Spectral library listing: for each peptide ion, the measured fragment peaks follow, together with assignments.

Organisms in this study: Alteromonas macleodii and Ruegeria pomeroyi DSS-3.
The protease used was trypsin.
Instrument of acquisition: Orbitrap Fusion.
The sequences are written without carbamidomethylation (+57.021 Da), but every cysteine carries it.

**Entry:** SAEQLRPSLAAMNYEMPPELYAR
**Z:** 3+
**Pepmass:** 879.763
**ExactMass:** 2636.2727
m/z=173.128 RelativeIntensity=8.8 ann=SL-CO internal
m/z=175.119 RelativeIntensity=13.3 ann=y1
m/z=201.123 RelativeIntensity=10.4 ann=SL internal
m/z=215.139 RelativeIntensity=12.8 ann=EL-CO internal
m/z=243.134 RelativeIntensity=17.5 ann=EL internal
m/z=326.171 RelativeIntensity=17.8 ann=y5++
m/z=423.229 RelativeIntensity=34.4 ann=y7++
m/z=522.301 RelativeIntensity=7.5 ann=y4
m/z=527.288 RelativeIntensity=10.8 ann=b10++
m/z=562.808 RelativeIntensity=13.0 ann=b11++
m/z=685.355 RelativeIntensity=19.2 ann=b6
m/z=724.854 RelativeIntensity=8.9
m/z=725.356 RelativeIntensity=9.8
m/z=748.400 RelativeIntensity=20.0 ann=y6
m/z=759.440 RelativeIntensity=8.8
m/z=766.876 RelativeIntensity=9.9 ann=b14++
m/z=774.388 RelativeIntensity=9.2
m/z=774.885 RelativeIntensity=9.8
m/z=845.450 RelativeIntensity=100.0 ann=y7
m/z=883.500 RelativeIntensity=7.6
m/z=943.975 RelativeIntensity=17.4
m/z=972.488 RelativeIntensity=22.1
m/z=972.991 RelativeIntensity=34.2
m/z=976.489 RelativeIntensity=31.1 ann=y8
m/z=982.544 RelativeIntensity=9.9
m/z=1043.016 RelativeIntensity=10.2
m/z=1046.024 RelativeIntensity=7.7
m/z=1046.524 RelativeIntensity=12.9
m/z=1053.564 RelativeIntensity=14.4 ann=b10
m/z=1089.538 RelativeIntensity=9.8
m/z=1105.537 RelativeIntensity=24.4 ann=y9
m/z=1124.603 RelativeIntensity=26.3 ann=b11
m/z=1164.072 RelativeIntensity=8.7
m/z=1192.707 RelativeIntensity=25.3
m/z=1198.077 RelativeIntensity=17.1
m/z=1255.645 RelativeIntensity=12.4 ann=b12
m/z=1268.591 RelativeIntensity=9.3 ann=y10
m/z=1369.683 RelativeIntensity=13.4 ann=b13
m/z=1382.635 RelativeIntensity=7.9 ann=y11
m/z=1661.787 RelativeIntensity=8.0 ann=b15
Probability: 0.99

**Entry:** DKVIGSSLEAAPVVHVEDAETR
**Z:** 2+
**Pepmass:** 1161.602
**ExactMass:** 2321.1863
m/z=152.056 RelativeIntensity=12.3
m/z=175.119 RelativeIntensity=11.0 ann=y1
m/z=226.118 RelativeIntensity=11.0 ann=b2-H2O
m/z=244.129 RelativeIntensity=17.3 ann=b2
m/z=276.166 RelativeIntensity=18.0 ann=y2
m/z=325.187 RelativeIntensity=13.2 ann=b3-H2O
m/z=343.197 RelativeIntensity=23.7 ann=b3
m/z=456.283 RelativeIntensity=15.1 ann=b4
m/z=476.246 RelativeIntensity=37.8 ann=y4
m/z=591.273 RelativeIntensity=11.0 ann=y5
m/z=720.320 RelativeIntensity=16.3 ann=y6
m/z=800.445 RelativeIntensity=7.3 ann=b8
m/z=819.382 RelativeIntensity=12.6 ann=y7
m/z=929.492 RelativeIntensity=8.6 ann=b9
m/z=956.438 RelativeIntensity=31.7 ann=y8
m/z=990.504 RelativeIntensity=9.7 ann=y19++
m/z=991.014 RelativeIntensity=14.3 ann=y19++ isotope
m/z=1000.531 RelativeIntensity=10.5 ann=b10
m/z=1055.510 RelativeIntensity=16.4 ann=y9
m/z=1071.570 RelativeIntensity=21.0 ann=b11
m/z=1104.088 RelativeIntensity=7.1 ann=y21++
m/z=1152.568 RelativeIntensity=7.8
m/z=1153.092 RelativeIntensity=13.5 ann=parent-NH3++
m/z=1153.580 RelativeIntensity=9.4
m/z=1251.633 RelativeIntensity=100.0 ann=y11
m/z=1322.666 RelativeIntensity=30.2 ann=y12
m/z=1393.703 RelativeIntensity=37.9 ann=y13
m/z=1395.725 RelativeIntensity=9.6
m/z=1522.750 RelativeIntensity=27.6 ann=y14
m/z=1547.776 RelativeIntensity=10.7
m/z=1635.839 RelativeIntensity=11.9 ann=y15
m/z=1636.838 RelativeIntensity=14.8 ann=y15 isotope
m/z=1722.868 RelativeIntensity=10.0 ann=y16
m/z=1723.850 RelativeIntensity=11.1
m/z=1724.875 RelativeIntensity=8.0
m/z=1809.881 RelativeIntensity=12.3 ann=y17
m/z=1847.968 RelativeIntensity=8.1
m/z=1848.938 RelativeIntensity=8.1
m/z=1866.921 RelativeIntensity=27.9 ann=y18
m/z=1980.025 RelativeIntensity=10.3
Probability: 0.99